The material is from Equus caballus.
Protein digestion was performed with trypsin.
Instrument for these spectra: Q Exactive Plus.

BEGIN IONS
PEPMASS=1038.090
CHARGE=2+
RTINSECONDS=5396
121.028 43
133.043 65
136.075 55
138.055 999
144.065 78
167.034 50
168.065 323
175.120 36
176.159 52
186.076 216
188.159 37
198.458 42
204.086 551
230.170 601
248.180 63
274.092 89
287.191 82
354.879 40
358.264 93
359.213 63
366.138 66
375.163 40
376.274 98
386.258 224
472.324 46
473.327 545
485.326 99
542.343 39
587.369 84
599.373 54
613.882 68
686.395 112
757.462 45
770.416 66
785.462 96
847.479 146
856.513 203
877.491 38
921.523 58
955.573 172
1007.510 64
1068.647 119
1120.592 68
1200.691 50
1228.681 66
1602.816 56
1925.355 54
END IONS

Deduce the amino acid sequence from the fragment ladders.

The neutral mass calculated from the precursor m/z 1038.090 and charge 2+ is 2074.165 Da.

Beginning at water plus a proton (19.018), read the y ions from the C-terminus:
y1 376.274: +357.256 = K(+229.16)
y2 473.327: +97.053 = P
y3 587.369: +114.042 = N
y5 847.479: +260.110 = a gap, perhaps L/I + M(+15.99), or P + Y
y6 1007.510: +160.031 = C(+57.02)
y7 1120.592: +113.082 = L/I
Last y ion to whole peptide (MH+): 954.58 = a stretch that the mass alone does not identify

Take a proton (1.007) as the start and read the b series from the N-terminus:
b1 287.191: +286.184 = G with the terminal +229.16
b2 386.258: +99.067 = V
b3 485.326: +99.068 = V
b4 542.343: +57.017 = G
b5 599.373: +57.030 = G
b6 686.395: +87.022 = S
b7 785.462: +99.067 = V
b8 856.513: +71.051 = A
b9 955.573: +99.060 = V
b10 1068.647: +113.074 = L/I
b11 1228.681: +160.034 = C(+57.02)

Putting the steps together: [TMT6plex]-GVVGGSVAVLC[Carbamidomethyl]<gap 260.110>NPK[TMT6plex]. This is not a full sequence. I and L are not distinguished.

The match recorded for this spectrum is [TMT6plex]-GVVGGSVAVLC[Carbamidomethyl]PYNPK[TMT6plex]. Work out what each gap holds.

PY weighs 260.116, for the gap of 260.110.
Peptide mass: 2074.165 Da (calculated).

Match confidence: firm
Ion assignments: 133.043 -> Imm-C(cam), 136.075 -> Imm-Y, 230.170 -> cleaved tag, 287.191 -> b1, 358.264 -> a2, 375.163 -> PYN internal, 376.274 -> y1, 386.258 -> b2, 473.327 -> y2, 485.326 -> b3, 542.343 -> b4, 587.369 -> y3, 599.373 -> b5, 686.395 -> b6, 785.462 -> b7, 847.479 -> y5, 856.513 -> b8, 955.573 -> b9, 1007.510 -> y6, 1068.647 -> b10, 1120.592 -> y7, 1200.691 -> a11, 1228.681 -> b11, 1602.816 -> b14